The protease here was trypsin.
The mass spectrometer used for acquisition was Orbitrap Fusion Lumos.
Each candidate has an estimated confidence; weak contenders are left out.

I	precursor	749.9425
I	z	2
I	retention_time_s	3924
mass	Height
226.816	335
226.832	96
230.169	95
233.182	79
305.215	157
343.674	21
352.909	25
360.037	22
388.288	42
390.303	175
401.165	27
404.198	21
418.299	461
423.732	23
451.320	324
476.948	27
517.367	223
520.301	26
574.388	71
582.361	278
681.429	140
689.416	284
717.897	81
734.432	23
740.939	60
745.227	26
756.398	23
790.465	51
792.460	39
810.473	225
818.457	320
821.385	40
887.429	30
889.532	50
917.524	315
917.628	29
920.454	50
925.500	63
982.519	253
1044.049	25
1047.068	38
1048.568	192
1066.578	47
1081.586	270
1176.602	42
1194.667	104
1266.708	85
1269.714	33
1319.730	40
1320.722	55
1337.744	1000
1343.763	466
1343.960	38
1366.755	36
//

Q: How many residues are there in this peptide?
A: 8 residues long.

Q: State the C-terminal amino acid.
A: Residue: lysine (K).

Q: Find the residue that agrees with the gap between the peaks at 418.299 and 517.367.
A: Taking the difference yields 99.068, in agreement with valine (V), residue mass 99.068.

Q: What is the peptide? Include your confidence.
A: (tmtpro)-LVGDEVMK(tmtpro), probability 99%

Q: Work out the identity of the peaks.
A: y1+ = 451.320, y2+ = 582.361, y3+ = 681.429, y4+ = 810.473, y5+ = 925.500, y6+ = 982.519, y7+ = 1081.586, b1+ = 418.299, b2+ = 517.367, b3+ = 574.388, b4+ = 689.416, b5+ = 818.457, b6+ = 917.524, b7+ = 1048.568, y4-H2O+ = 792.460, a1+ = 390.303, a5+ = 790.465, a6+ = 889.532, prec-H2O++ = 740.939, internal-VGDE = 401.165, cleaved tag = 305.215

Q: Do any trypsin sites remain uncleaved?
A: No.

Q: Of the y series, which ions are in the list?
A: y1, y2, y3, y4, y5, y6 and y7.

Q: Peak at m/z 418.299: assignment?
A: mz=418.299; ion=b1+; description=the first residue (L), charge 1+